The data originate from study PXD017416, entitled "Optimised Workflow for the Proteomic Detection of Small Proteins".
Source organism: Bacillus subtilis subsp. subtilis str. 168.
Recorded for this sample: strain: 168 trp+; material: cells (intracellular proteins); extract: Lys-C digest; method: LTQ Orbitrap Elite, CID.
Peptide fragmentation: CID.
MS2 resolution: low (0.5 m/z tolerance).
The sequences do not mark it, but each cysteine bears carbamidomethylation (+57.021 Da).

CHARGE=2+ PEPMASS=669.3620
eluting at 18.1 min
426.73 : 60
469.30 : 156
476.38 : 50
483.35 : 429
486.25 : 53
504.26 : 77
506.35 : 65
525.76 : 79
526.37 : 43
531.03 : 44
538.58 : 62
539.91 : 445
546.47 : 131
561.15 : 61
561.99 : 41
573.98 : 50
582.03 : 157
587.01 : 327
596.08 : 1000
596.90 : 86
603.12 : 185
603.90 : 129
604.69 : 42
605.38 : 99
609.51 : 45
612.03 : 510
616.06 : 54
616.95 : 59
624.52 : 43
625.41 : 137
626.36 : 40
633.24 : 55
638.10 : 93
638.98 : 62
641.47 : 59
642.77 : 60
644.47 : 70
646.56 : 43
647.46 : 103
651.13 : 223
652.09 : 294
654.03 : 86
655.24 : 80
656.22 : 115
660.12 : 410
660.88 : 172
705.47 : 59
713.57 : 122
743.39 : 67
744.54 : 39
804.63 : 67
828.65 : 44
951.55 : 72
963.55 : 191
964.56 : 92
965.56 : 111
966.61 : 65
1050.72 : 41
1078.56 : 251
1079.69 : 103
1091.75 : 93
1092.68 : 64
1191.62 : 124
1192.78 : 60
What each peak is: 486.25 -> y4 | 713.57 -> y6 | 828.65 -> y7 | 612.03 -> y10++ | 625.41 -> b5 | 1078.56 -> b9 | 539.91 -> b9++ | 1191.62 -> b10 | 469.30 -> y4-NH3 | 603.12 -> y10-H2O++ | 483.35 -> y8++ or b8++ | 965.56 -> y8 or b8 | 660.12 -> precursor-H2O++ | 626.36 -> b5 13C | 1079.69 -> b9 13C | 1192.78 -> b10 13C
Proposed peptide: DQEHDRALIIK, almost certain
Modifications: none
Formula: C57H96N18O19
Monoisotopic mass: 1336.7099 Da
Precursor mass error: -0.3 ppm
Share of listed intensity explained: 38%
Backbone bonds with an ion: 6 of 10
Source protein: Methylthioribose kinase (mtnK, O31663)
Location: 51-61
Organism: Bacillus subtilis
Precursor neutral mass: 1336.709 Da
Peptide ends: one end was not made by the enzyme